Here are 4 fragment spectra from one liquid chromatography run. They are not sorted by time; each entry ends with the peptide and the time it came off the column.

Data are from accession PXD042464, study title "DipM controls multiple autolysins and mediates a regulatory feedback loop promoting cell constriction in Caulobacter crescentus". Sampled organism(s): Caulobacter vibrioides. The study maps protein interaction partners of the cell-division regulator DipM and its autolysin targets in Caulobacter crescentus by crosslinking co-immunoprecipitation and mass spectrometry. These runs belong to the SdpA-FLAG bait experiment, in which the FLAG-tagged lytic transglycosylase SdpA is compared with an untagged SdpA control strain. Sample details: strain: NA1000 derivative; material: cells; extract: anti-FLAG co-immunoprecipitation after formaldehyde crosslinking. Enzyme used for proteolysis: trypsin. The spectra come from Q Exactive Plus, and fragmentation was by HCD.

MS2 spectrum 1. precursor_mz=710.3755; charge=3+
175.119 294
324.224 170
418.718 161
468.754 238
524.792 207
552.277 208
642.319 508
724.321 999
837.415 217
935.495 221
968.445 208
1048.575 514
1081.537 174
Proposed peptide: ALGREDPPVLIMLGDYVDR, 99%
Assigned peaks: 724.321 (y6); 1048.575 (b10); 642.319 (b6); 175.119 (y1); 935.495 (b9); 837.415 (y7); 552.277 (y4); 968.445 (y8); 524.792 (b10²⁺); 1081.537 (y9); 418.718 (b8²⁺)
RT (min): 67.5

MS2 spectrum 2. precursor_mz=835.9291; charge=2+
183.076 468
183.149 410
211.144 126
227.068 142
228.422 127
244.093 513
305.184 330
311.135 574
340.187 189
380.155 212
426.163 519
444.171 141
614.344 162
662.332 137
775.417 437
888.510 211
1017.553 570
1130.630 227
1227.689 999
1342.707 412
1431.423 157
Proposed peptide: EAQDPIELLDEIASK, 99%
Assigned peaks: 1227.689 (y11); 311.135 (b3-H2O); 1017.553 (y9); 426.163 (b4-H2O); 244.093 (int QD); 183.076 (b2-H2O); 775.417 (y7); 1342.707 (y12); 183.149 (int PI-CO); 305.184 (y3); 1130.630 (y10); 888.510 (y8); 340.187 (int PIE); 614.344 (y11²⁺); 444.171 (b4); 662.332 (y6); 211.144 (int PI)
RT (min): 72.1

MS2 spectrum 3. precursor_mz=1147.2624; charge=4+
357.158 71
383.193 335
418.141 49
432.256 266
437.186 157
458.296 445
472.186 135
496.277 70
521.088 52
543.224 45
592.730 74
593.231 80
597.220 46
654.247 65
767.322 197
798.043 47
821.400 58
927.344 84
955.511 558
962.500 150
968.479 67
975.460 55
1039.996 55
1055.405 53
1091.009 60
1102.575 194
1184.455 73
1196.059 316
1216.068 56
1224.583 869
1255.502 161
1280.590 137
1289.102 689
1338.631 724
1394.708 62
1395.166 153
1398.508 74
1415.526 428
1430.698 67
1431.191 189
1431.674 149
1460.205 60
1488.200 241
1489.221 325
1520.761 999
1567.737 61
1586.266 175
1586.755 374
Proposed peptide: C(cam)IYC(cam)GLC(cam)QEAC(cam)PVDAIVEGPNTEFATETREELYYDKER, 99%
Assigned peaks: 1224.583 (y20²⁺); 1338.631 (y22²⁺); 1289.102 (y21²⁺); 1415.526 (b11); 1586.755 (y27²⁺ M+1); 383.193 (int PVDA); 1196.059 (y19²⁺); 432.256 (y3); 1488.200 (y25²⁺); 767.322 (b6); 1431.191 (y24²⁺ M+1); 1586.266 (y27²⁺); 1255.502 (b10); 437.186 (b3); 1395.166 (y23²⁺); 1280.590 (y21-NH3²⁺); 472.186 (int C(cam)PVD); 927.344 (b7); 1398.508 (b11-NH3); 1184.455 (b9); 357.158 (int C(cam)PV); 496.277 (int PVDAI); 968.479 (y7-H2O); 1430.698 (y24²⁺); 654.247 (b5); 1216.068 (y20-NH3²⁺); 975.460 (y15²⁺); 1039.996 (y16²⁺); 1055.405 (b8); 418.141 (int C(cam)QE); 597.220 (b4)
RT (min): 56.3

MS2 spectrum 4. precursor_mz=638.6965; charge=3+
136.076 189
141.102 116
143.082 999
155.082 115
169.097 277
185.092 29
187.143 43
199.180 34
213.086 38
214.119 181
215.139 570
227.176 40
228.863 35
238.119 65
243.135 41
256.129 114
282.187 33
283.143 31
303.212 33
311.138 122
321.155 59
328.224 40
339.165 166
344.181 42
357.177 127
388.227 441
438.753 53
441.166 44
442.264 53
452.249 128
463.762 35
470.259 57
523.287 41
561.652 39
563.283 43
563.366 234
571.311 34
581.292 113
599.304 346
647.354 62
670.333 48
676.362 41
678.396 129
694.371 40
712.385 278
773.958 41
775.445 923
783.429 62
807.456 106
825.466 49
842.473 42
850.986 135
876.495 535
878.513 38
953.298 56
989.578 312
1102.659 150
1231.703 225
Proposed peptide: AAAPGTTIEILTPDFLRK, 99%
Assigned peaks: 143.082 (b2); 775.445 (y6); 215.139 (int TI); 876.495 (y7); 388.227 (y6²⁺); 599.304 (int PGTTIE); 989.578 (y8); 169.097 (int AP); 563.366 (y4); 1231.703 (y10); 214.119 (b3); 1102.659 (y9); 850.986 (y15²⁺); 678.396 (y5); 357.177 (int PGTT); 141.102 (int AP-CO); 155.082 (int PG); 256.129 (int PGT); 238.119 (int PGT-H2O); 470.259 (int PGTTI); 438.753 (y7²⁺); 187.143 (int TI-CO); 344.181 (int TIE); 842.473 (y15-NH3²⁺); 243.135 (int IE); 227.176 (int IL); 328.224 (int ILT); 213.086 (int PD); 199.180 (int IL-CO); 282.187 (y4²⁺); 303.212 (y2); 185.092 (int PD-CO)
RT (min): 58.4